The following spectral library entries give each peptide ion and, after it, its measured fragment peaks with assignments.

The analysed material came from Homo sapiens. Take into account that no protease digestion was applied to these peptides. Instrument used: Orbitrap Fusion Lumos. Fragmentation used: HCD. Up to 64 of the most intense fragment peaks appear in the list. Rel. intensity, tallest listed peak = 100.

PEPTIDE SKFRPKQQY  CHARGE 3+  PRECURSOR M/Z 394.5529
115.087 , 4
119.049 , 3
120.081 , 7 F immonium
129.102 , 100
136.076 , 51 Y immonium
165.055 , 19
171.113 , 6
182.081 , 24 y1
216.134 , 10 b2
226.155 , 6
247.108 , 8
260.156 , 5 b4^2+
287.150 , 18
292.130 , 6 y2-18
293.113 , 11 y2-17
304.177 , 16
313.512 , 7
320.191 , 4
320.683 , 4
329.196 , 5
337.708 , 6
367.868 , 4
373.541 , 4
373.874 , 6
379.217 , 4
379.548 , 5
388.879 , 4 parent-17^3+
402.230 , 5
404.145 , 4
405.736 , 5
414.248 , 6
418.256 , 5
419.238 , 6
421.173 , 4 y3-17
427.754 , 12 b7-18^2+
428.248 , 10 b7-17^2+
436.759 , 12 b7^2+
443.730 , 5
452.245 , 12
460.759 , 7
461.252 , 12
466.735 , 12
475.248 , 22 y7-17^2+
483.762 , 21 y7^2+
492.275 , 4 b8-17^2+
501.282 , 7
516.292 , 4
519.307 , 4 b4
529.326 , 15 KFRP internal
539.295 , 5 y8-17^2+
547.811 , 5 y8^2+
612.364 , 4
633.383 , 6
640.356 , 6
657.377 , 8
663.346 , 5 y5
674.409 , 4
723.395 , 4
744.454 , 6 b6
768.414 , 9
785.443 , 4
786.432 , 5
810.348 , 5
872.512 , 4 b7
How sure: 0.99